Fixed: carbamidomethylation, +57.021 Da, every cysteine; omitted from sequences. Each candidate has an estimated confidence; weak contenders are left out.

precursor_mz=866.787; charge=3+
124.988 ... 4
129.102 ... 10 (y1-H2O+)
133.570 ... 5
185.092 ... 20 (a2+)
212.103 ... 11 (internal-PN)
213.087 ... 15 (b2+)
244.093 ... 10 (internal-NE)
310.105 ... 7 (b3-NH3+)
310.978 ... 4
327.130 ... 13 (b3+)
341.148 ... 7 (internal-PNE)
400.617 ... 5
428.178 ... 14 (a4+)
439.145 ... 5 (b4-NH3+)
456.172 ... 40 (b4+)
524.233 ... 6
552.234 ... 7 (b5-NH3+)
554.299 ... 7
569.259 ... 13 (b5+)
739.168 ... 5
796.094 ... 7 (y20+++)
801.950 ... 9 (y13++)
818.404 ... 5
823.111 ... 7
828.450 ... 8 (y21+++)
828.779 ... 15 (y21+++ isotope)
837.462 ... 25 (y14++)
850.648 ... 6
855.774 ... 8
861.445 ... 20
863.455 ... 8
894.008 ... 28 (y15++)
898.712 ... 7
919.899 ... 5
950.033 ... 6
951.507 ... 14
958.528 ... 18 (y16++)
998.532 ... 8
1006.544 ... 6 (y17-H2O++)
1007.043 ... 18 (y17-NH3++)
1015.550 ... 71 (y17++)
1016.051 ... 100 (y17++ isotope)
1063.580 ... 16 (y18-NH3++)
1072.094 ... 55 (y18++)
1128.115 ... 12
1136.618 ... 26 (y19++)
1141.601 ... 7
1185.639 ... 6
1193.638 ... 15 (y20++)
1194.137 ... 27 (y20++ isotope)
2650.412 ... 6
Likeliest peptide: DPNEINEIANTNSRQNIRKMIK [fairly confident, 90%]
Calculated monoisotopic mass: 2597.3344 Da | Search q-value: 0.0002 | Source protein: Ribosomal protein L19 (LOC113496638, A0A7E5VTX2) | Position in protein: 25-46 | Residues whose order the peaks leave open: N10-K22

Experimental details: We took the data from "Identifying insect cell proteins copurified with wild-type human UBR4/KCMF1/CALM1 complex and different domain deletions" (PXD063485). Organism: Trichoplusia ni. Recorded for this sample: strain: High Five cells; material: purified recombinant human UBR4/KCMF1/CALM1 complex with copurified insect proteins; extract: HisTrap affinity and size-exclusion purification. The protein sample was treated with Asp-N for digestion. Instrument and fragmentation method: Orbitrap Exploris 480, HCD.